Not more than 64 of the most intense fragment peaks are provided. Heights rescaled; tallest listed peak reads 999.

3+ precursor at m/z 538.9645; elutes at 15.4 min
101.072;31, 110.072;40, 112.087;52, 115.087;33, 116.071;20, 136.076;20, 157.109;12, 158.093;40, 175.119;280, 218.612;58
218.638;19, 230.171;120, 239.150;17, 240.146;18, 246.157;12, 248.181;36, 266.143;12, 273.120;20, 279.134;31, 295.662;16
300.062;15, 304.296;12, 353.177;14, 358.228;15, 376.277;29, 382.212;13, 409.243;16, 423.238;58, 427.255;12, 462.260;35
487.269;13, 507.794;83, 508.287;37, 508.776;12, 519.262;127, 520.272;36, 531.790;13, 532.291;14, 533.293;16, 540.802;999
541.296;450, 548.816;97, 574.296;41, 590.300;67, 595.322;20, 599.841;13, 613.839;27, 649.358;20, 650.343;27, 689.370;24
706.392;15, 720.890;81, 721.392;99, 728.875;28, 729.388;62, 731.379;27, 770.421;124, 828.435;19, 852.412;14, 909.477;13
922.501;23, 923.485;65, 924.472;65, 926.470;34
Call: (+229.16)-SSDAVRPVGQVDR (very high, 99%)
Modifications: a TMT 6/10/11-plex tag on the N-terminus
Theoretical neutral mass: 1613.8688 Da
Explained intensity: 71%
Measured neutral mass: 1613.872 Da
Annotated peaks: imm(Q) (101.072), imm(R-NH3) (112.087), y(1)-H2O (157.109), y(1)-NH3 (158.093), y(1) (175.119), tag ion (230.171), y(2)-NH3 (273.120), int PVGQ (382.212), b(6)^2+ (423.238), b(3) (519.262), precursor-NH3^3+ (533.293), b(9)-H2O^2+ (540.802), b(9)-NH3^2+ (541.296), y(10)^2+ (548.816), y(5) (574.296), b(4) (590.300), b(10)^2+ (613.839), b(5) (689.370), b(12)^2+ (720.890), b(12)^2+ 13C (721.392), y(7) (770.421)

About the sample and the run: The material is from Rattus norvegicus. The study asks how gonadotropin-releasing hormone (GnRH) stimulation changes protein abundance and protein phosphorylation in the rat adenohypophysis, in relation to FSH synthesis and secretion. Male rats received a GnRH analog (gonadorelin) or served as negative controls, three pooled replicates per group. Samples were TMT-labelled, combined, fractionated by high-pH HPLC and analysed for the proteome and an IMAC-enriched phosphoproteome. Sample details: material: adenohypophysis; multiplexed conditions: negative control and GnRH (gonadorelin) treated. Protein cleavage by trypsin. The mass spectrometer used was Q Exactive HF, with HCD as the fragmentation method.